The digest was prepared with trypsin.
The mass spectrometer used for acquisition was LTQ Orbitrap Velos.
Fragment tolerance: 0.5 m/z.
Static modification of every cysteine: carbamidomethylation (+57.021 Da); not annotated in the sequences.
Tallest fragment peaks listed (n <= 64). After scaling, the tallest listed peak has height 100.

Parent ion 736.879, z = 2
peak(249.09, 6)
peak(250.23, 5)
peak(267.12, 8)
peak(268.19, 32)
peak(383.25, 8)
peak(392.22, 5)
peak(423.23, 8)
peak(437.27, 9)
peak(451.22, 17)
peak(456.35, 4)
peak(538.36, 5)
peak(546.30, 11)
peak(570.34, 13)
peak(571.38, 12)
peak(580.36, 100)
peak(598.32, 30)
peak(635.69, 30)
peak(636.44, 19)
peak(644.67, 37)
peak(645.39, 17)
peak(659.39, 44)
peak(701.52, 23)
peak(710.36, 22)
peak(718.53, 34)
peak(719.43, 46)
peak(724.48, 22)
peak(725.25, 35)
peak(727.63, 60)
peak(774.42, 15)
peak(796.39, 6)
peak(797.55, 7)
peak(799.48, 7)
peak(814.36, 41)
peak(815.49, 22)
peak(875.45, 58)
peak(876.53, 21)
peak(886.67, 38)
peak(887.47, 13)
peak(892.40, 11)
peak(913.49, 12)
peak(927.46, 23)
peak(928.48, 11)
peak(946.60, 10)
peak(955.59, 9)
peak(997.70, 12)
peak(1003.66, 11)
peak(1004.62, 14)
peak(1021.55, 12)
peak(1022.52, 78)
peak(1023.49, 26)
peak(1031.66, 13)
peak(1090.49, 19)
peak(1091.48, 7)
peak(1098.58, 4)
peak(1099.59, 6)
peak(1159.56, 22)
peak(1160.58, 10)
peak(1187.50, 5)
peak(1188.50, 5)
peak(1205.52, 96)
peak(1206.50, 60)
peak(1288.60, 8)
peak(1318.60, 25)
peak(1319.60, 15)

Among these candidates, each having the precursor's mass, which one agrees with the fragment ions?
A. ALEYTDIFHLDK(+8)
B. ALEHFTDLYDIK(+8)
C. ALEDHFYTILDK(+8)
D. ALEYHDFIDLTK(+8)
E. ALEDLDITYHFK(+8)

Option B.

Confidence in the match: 99%
Fragment ions:
ion	m/z
y(2)	268.19
y(3)	383.25
a(4)	423.23
b(4)	451.22
y(4)	546.30
a(5)	570.34
y(9)²⁺ or b(5)-H2O	580.36
b(5)	598.32
y(10)²⁺	644.67
y(5)	659.39
y(11)²⁺	701.52
prec-H2O²⁺	727.63
y(6)	774.42
b(7)-H2O	796.39
b(7)	814.36
b(7) iso1	815.49
y(7)	875.45
y(7) iso1	876.53
b(8)	927.46
b(8) iso1	928.48
y(8)	1022.52
y(8) iso1	1023.49
b(9)	1090.49
b(9) iso1	1091.48
y(9)	1159.56
y(9) iso1	1160.58
b(10)-H2O	1187.50
b(10)-H2O iso1	1188.50
b(10)	1205.52
b(10) iso1	1206.50
y(10)	1288.60
b(11)	1318.60
b(11) iso1	1319.60